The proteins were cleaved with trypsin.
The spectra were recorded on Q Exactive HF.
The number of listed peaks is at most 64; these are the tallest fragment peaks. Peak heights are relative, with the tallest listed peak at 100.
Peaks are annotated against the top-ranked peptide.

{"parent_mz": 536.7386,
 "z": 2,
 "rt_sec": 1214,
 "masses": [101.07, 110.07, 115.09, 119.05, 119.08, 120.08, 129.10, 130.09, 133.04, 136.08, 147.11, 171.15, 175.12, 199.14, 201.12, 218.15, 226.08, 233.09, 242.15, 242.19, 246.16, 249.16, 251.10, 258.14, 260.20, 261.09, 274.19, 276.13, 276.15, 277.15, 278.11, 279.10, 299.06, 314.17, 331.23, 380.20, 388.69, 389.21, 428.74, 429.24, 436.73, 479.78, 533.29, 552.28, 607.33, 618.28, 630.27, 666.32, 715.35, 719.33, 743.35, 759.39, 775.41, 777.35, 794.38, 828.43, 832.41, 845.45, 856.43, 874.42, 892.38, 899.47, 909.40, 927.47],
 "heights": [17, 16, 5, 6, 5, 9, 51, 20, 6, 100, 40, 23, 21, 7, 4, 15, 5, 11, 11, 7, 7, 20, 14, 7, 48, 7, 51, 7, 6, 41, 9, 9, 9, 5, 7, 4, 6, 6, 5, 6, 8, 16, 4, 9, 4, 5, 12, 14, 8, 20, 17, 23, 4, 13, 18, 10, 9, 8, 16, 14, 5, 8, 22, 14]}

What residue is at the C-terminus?
R, that is, arginine.

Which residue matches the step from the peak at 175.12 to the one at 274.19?
The step is 99.07; valine (V) has residue mass 99.07 and matches it.

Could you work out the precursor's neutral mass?
The calculation (m/z − 1.00728) × 2 returns 1071.463 Da.

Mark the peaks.
175.12 [y1 +R], 274.19 [y2 +V], 389.21 [y3 +D], 552.28 [y4 +Y], 666.32 [y5 +N], 794.38 [y6 +Q], 909.40 [y7 +D], 279.10 [b2 +YD], 777.35 [y6-NH3], 388.69 [y6-H2O++], 892.38 [y7-NH3], 261.09 [b2-H2O], 251.10 [a2], 101.07 [Q immonium], 136.08 [Y immonium]

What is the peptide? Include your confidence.
YDQNYDVR, firm
Probable co-eluting peptide: AAVITAEGDAR (2+), giving 242.15 [b3], 246.16 [y2], 618.28 [y6], 719.33 [y7], 832.41 [y8]